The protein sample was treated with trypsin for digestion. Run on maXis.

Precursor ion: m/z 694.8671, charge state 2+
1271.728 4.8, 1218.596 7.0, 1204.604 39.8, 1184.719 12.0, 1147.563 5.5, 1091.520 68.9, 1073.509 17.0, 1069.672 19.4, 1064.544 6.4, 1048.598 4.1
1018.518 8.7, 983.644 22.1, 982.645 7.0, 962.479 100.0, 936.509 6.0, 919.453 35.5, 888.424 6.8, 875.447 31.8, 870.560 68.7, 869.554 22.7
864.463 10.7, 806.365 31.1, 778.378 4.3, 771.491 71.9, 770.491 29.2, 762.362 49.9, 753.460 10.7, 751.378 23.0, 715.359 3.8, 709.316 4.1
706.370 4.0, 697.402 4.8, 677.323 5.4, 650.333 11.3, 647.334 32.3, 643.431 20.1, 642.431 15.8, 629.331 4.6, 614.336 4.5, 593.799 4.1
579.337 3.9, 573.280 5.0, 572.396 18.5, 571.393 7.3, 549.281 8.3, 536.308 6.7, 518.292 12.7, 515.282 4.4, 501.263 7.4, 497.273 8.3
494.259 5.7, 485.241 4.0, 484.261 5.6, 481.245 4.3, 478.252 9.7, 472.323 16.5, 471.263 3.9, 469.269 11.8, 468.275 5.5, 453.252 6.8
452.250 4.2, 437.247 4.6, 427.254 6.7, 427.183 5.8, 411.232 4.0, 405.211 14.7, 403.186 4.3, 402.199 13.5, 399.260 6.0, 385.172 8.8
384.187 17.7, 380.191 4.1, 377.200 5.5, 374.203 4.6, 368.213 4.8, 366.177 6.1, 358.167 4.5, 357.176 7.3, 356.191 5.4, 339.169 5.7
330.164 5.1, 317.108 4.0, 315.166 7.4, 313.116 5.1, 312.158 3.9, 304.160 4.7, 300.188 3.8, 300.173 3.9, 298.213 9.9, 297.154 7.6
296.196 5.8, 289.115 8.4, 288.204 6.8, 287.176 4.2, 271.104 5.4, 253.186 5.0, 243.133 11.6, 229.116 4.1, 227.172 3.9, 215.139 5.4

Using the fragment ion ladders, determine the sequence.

Precursor m/z 694.8671, charge 2+, neutral mass 1387.720 Da.

Reading from the C-terminal end, the y series starts at water plus a proton (19.018):
y2 304.160: +285.142 = a gap that may be E + R, or V + W (this step gives no order)
y3 405.211: +101.051 = T
y4 518.292: +113.081 = L/I
y5 647.334: +129.042 = E
y6 762.362: +115.028 = D
y7 875.447: +113.085 = L/I
y8 962.479: +87.032 = S
y9 1091.520: +129.041 = E
y10 1204.604: +113.084 = L/I
Intact peptide (MH+) less the final y ion: 184.12 = a gap that may be A + L/I (this step gives no order)

From the N-terminus, the b series, with one proton (1.007) as its origin:
b(n) 298.213: +297.206 = a gap of unknown composition
b(n) 427.254: +129.041 = E

What the steps support is [gap 184.12]LESLDELT[gap 285.142]; they leave the rest open. Mass does not tell L from I, so L stands for either.

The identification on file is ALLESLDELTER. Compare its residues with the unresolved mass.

184.12 Da is AL, whose residues add up to 184.121.
285.142 Da is ER, whose residues add up to 285.144.
Whole peptide: calculated 1387.719 Da, measured 1387.720.

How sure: secure, 99%
Peaks accounted for: 304.160 y(2), 405.211 y(3), 518.292 y(4), 647.334 y(5), 762.362 y(6), 875.447 y(7), 962.479 y(8), 1091.520 y(9), 1204.604 y(10), 298.213 b(3), 427.254 b(4), 501.263 y(4)-17, 1073.509 y(9)-18, 593.799 y(10)-18^2, 399.260 a(4), 312.158 internal LES-18, 330.164 internal LES